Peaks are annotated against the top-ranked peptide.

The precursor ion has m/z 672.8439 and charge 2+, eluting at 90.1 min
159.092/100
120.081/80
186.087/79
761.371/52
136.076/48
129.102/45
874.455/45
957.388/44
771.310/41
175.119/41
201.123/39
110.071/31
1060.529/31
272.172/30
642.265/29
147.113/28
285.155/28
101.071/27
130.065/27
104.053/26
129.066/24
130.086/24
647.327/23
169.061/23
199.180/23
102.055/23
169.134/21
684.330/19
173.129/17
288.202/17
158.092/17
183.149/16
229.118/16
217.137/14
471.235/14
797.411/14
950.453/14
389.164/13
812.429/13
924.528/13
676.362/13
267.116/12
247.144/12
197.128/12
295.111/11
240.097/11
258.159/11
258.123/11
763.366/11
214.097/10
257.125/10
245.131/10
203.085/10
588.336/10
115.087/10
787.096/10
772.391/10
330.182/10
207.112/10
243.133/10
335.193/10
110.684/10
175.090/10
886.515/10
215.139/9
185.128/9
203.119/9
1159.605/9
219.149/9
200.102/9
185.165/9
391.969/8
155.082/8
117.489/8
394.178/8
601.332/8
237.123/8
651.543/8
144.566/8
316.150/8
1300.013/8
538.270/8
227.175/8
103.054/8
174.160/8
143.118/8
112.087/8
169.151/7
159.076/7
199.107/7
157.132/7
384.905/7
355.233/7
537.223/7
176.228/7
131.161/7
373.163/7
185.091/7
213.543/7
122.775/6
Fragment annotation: imm. Q 101.071, imm. M 104.053, imm. R-NH3 112.087, a2 158.092, imm. W 159.092, b2-NH3 169.061, y1 175.119, b2 186.087, b3 285.155, b4 471.235, y6 647.327, y7 761.371, y8 874.455, y9 1060.529, y10 1159.605
Peptide matches:
1) GQVWINGMNLGR - very strong, 98%
Mods: none | Chemical formula: C58H93N19O16S | Cleavages seen: 6 of 11 | Protein match: Beta-galactosidase (glb1l, A0A8C4DAQ0) | Measured neutral mass: 1343.673 Da

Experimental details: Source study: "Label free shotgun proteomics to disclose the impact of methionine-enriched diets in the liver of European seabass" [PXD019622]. The sample is from Dicentrarchus labrax. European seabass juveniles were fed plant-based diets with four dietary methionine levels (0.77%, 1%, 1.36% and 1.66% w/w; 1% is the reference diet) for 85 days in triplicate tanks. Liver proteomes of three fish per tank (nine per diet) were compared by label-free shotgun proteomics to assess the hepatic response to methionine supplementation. Experimental condition: material: liver; time: 85 days of feeding. Protein cleavage by trypsin. The instrument in this experiment was Q Exactive.